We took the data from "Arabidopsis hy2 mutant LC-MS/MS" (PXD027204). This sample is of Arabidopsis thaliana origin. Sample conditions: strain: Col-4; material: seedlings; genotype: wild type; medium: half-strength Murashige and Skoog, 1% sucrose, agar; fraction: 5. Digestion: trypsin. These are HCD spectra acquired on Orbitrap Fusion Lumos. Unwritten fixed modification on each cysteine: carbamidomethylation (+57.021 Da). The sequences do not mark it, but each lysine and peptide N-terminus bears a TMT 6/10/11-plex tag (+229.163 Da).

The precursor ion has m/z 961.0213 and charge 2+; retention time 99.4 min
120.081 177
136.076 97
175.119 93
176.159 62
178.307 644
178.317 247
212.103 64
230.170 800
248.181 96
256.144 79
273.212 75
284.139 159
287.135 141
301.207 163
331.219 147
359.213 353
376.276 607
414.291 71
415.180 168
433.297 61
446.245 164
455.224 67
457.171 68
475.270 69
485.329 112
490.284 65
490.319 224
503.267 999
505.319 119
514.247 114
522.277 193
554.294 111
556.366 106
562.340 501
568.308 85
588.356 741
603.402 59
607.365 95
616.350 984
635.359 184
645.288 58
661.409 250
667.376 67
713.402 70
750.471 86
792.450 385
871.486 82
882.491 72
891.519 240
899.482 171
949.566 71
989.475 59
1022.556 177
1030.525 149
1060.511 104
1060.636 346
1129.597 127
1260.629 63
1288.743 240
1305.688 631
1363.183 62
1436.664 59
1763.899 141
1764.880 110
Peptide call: ESGIPWMVMVGEK
How sure: confident, 99%
Modifications: only the fixed ones
Error: +1.3 ppm
Share of listed intensity explained: 64%
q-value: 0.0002
Measured neutral mass: 1920.028 Da
Stretches of unproven order: none
Fragment annotation: 503.267 b(3); 616.350 b(4); 230.170 tag ion; 588.356 a(4); 1305.688 y(9); 376.276 y(1); 562.340 y(3); 792.450 y(5); 359.213 b(1); 661.409 y(4); 891.519 y(6); 1022.556 y(7); 899.482 b(6); 415.180 internal PWM; 446.245 b(2); 284.139 internal PW; 1030.525 b(7); 331.219 a(1); 1129.597 b(8); 505.319 y(2); 514.247 internal PWMV; 871.486 a(6); 256.144 internal PW-CO; 713.402 b(5); 475.270 a(3); 1260.629 b(9); 645.288 internal PWMVM
Likely also present: ALAAYYFGSEEAMIR (2+, m/z 960.99): 175.119 y(1); 414.291 b(2); 485.329 b(3); 490.284 y(4); 556.366 b(4); 882.491 b(6)